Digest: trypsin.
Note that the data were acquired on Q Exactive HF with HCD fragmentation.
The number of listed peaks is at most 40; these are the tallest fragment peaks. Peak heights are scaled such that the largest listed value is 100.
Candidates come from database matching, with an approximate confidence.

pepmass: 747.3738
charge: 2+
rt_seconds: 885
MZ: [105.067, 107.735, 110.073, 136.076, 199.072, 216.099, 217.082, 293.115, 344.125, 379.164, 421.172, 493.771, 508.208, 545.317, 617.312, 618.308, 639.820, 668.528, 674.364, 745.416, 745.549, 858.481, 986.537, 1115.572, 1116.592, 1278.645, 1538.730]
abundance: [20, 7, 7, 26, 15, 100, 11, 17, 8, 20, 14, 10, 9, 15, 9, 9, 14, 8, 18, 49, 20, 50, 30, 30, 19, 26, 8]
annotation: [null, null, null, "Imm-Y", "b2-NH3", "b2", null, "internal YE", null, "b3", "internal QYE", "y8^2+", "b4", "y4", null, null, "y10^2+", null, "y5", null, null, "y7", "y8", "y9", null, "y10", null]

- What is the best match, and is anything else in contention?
  SQYEQLAEQNRK (near certain)

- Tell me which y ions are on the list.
  y4, y5, y7, y8, y9 and y10.

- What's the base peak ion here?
  Identity of m/z 216.099: b2 - the first 2 residues (SQ), charge 1+.